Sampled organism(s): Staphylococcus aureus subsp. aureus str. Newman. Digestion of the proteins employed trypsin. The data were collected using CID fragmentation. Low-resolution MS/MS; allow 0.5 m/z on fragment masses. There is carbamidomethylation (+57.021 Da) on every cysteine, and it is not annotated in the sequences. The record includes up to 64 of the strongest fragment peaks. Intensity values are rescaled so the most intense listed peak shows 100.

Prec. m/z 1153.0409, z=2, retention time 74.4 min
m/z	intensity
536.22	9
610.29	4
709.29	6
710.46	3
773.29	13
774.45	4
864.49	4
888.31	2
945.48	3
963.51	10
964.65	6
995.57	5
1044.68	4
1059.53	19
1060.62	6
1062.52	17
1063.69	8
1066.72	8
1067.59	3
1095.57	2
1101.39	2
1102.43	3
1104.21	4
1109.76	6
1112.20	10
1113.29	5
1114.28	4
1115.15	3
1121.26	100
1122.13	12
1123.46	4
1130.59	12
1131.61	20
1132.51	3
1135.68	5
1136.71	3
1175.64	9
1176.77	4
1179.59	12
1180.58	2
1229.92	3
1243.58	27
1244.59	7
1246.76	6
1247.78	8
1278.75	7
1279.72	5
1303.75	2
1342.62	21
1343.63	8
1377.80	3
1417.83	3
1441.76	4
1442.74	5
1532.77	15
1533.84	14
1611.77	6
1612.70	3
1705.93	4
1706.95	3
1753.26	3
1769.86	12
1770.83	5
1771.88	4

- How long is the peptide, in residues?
  A total of 22 residues.

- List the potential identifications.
  YKEDGTGLVVLAGNDYGM(+15.99)GSSR
Probability: 0.99

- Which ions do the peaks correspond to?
  536.22 [b_4], 610.29 [y_6], 773.29 [y_7], 774.45 [y_7 iso1], 864.49 [b_8], 888.31 [y_8], 945.48 [b_9-H2O], 963.51 [b_9], 964.65 [b_9 iso1], 1044.68 [b_10-H2O], 1059.53 [y_10], 1060.62 [y_10 iso1], 1062.52 [b_10], 1063.69 [b_10 iso1], 1130.59 [y_11], 1175.64 [b_11], 1176.77 [b_11 iso1], 1243.58 [y_12], 1244.59 [y_12 iso1], 1246.76 [b_12], 1303.75 [b_13], 1342.62 [y_13], 1343.63 [y_13 iso1], 1417.83 [b_14], 1441.76 [y_14], 1532.77 [b_15], 1533.84 [b_15 iso1], 1611.77 [y_16], 1612.70 [y_16 iso1], 1769.86 [y_18], 1770.83 [y_18 iso1]

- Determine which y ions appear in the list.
  y6, y7, y8, y10, y11, y12, y13, y14, y16 and y18.

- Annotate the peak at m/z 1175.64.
  Ion b_11 is the peak at m/z 1175.64: the first 11 residues (YKEDGTGLVVL), charge 1+.

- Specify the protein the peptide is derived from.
  Aconitate hydratase A (acnA, P63433), residues 766 to 787.